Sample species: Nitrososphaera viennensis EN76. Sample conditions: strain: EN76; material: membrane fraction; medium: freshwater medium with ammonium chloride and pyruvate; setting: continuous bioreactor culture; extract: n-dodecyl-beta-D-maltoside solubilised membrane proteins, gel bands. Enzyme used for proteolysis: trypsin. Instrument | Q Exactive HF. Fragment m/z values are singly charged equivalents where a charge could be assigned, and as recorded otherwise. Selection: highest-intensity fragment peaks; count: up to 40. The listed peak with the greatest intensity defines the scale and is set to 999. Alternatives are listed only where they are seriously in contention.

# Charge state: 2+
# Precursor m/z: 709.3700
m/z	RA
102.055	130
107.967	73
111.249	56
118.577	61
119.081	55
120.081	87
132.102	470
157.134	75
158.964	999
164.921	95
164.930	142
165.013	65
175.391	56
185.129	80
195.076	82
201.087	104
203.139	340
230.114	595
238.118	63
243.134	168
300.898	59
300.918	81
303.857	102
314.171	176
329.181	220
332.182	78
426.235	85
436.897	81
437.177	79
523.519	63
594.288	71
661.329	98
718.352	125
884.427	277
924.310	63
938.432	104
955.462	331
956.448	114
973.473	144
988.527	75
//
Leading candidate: TQVFNAGPSAIEAL
Confidence: 99%
Also possible: -
Calculated monoisotopic mass: 1416.7249 Da | Precursor error: +0.4 ppm | Matched intensity: 57% | Protein: ABC uptake transporter, substrate-binding protein (NVIE_024150, A0A060HND3) | Residues: 88-101 | Organism: Nitrososphaera viennensis | Termini: one end was not made by the enzyme
Marked peaks: 230.114 = b2; 132.102 = y1; 203.139 = y2; 955.462 = b10-H2O; 884.427 = b9-H2O; 329.181 = b3; 314.171 = y3-H2O; 243.134 = int(IE); 973.473 = b10; 102.055 = imm(E); 718.352 = b7; 956.448 = b10-NH3; 201.087 = int(EA); 661.329 = b6; 120.081 = imm(F); 185.129 = y2-H2O; 332.182 = y3